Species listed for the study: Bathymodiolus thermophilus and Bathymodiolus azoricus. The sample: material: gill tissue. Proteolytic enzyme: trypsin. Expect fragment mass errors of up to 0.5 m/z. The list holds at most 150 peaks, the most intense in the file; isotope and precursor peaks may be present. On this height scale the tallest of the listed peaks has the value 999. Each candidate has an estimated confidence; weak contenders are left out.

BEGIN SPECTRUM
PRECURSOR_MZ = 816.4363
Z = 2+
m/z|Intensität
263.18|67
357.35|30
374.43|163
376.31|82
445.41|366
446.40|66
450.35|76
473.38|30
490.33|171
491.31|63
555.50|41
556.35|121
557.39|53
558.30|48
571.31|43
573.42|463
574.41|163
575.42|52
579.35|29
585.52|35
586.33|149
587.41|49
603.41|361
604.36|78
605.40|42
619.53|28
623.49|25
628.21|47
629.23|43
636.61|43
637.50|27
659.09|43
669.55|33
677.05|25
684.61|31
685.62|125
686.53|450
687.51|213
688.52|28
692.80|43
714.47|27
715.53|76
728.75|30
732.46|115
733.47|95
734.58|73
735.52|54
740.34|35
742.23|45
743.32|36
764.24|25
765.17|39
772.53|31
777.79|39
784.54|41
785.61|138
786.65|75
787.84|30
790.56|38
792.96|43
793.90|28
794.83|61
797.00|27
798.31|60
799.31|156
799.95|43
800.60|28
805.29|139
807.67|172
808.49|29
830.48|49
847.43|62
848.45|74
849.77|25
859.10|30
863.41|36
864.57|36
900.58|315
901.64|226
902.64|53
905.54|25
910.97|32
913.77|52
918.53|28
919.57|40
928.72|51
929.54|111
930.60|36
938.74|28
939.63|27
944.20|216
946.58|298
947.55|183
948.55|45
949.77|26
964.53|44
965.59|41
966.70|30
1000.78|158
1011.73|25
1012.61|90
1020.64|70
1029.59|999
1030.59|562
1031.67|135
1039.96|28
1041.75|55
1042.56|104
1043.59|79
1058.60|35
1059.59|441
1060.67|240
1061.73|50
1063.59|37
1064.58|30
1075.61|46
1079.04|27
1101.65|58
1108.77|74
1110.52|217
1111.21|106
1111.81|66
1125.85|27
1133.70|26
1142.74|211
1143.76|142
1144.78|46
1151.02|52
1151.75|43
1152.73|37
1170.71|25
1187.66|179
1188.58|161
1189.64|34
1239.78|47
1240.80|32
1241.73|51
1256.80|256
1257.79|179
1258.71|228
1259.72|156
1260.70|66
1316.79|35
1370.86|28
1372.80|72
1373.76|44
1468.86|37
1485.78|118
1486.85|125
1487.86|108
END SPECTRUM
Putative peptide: DFINIEDVIQANIK
Probability correct: 99%
Formula: C73H118N18O24
Explained intensity: 67%
Backbone bonds with an ion: 12 of 13
Precursor neutral mass: 1630.858 Da
Order not fixed by the main ion series: D1-F2
Labelled peaks:
- 263.18: b2
- 357.35: y3-NH3
- 374.43: y3
- 376.31: b3
- 445.41: y4
- 446.40: y4 13C
- 473.38: b4-NH3
- 490.33: b4
- 491.31: b4 13C
- 556.35: y5-NH3
- 557.39: y5-NH3 13C
- 573.42: y5
- 574.41: y5 13C
- 586.33: b5-NH3
- 587.41: b5-NH3 13C
- 603.41: b5
- 604.36: b5 13C
- 685.62: y12^2
- 686.53: y6
- 687.51: y6 13C
- 714.47: b6-H2O
- 732.46: b6
- 785.61: y7
- 786.65: y7 13C
- 807.67: precursor-H2O^2
- 830.48: b7-NH3
- 847.43: b7
- 900.58: y8
- 901.64: y8 13C
- 929.54: b8-NH3
- 930.60: b8-NH3 13C
- 946.58: b8
- 947.55: b8 13C
- 1011.73: y9-H2O
- 1012.61: y9-NH3
- 1029.59: y9
- 1030.59: y9 13C
- 1042.56: b9-NH3
- 1043.59: b9-NH3 13C
- 1059.59: b9
- 1060.67: b9 13C
- 1142.74: y10
- 1143.76: y10 13C
- 1170.71: b10-NH3
- 1187.66: b10
- 1188.58: b10 13C
- 1239.78: y11-NH3
- 1241.73: b11-NH3
- 1256.80: y11
- 1257.79: y11 13C
- 1258.71: b11
- 1259.72: b11 13C
- 1372.80: b12
- 1373.76: b12 13C
- 1468.86: b13-NH3
- 1485.78: b13
- 1486.85: b13 13C